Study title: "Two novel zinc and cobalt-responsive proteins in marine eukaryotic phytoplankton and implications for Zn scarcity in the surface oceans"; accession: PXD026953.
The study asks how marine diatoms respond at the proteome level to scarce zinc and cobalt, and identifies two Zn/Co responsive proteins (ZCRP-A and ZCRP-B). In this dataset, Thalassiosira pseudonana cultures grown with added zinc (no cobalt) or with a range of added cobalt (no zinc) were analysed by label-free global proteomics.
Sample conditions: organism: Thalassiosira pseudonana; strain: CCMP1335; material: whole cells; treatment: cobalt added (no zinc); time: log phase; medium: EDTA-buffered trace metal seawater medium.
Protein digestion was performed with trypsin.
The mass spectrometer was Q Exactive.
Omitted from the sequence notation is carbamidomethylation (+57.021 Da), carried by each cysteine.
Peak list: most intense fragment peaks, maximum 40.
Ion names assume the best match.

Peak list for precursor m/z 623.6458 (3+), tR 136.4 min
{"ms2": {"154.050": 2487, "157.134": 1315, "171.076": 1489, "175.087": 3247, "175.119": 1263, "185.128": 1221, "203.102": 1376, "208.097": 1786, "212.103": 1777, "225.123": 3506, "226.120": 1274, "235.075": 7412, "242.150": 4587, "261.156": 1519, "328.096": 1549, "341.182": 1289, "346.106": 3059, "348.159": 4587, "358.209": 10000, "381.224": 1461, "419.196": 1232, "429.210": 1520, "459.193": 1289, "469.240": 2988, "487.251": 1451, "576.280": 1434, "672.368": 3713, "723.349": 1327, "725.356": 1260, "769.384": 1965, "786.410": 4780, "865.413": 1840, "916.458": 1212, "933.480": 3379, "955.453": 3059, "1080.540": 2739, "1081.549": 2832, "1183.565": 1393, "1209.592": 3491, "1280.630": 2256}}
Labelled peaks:
358.209 y3
235.075 internal SM(+15.99)
786.410 y7
242.150 b2
348.159 internal SM(+15.99)L
672.368 y6
225.123 b2-NH3
1209.592 y10
933.480 y8
469.240 y4-H2O
1081.549 y9 isotope
1080.540 y9
1280.630 y11
769.384 y7-NH3
212.103 internal PN
429.210 internal NGKE
261.156 y2
487.251 y4
157.134 internal LA-CO
341.182 y3-NH3
459.193 b4-NH3
419.196 internal SM(+15.99)LA
185.128 internal LA
916.458 y8-NH3
ID: IQSM(+15.99)LAEFFNGKEPNK
Reliability: 99%
Molecular formula: C83H129N21O26S
Calculated mass: 1867.9138 Da
Precursor error: +0.9 ppm
Share of listed intensity explained: 71%
Cleavages seen: 10 of 15
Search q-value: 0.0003
From protein: Heat shock protein 70 (hsp70, B8C635)
Position in protein: 348-363
Order not shown by the fragments: I1-Q2, S3-L5, G11-K12, N15-K16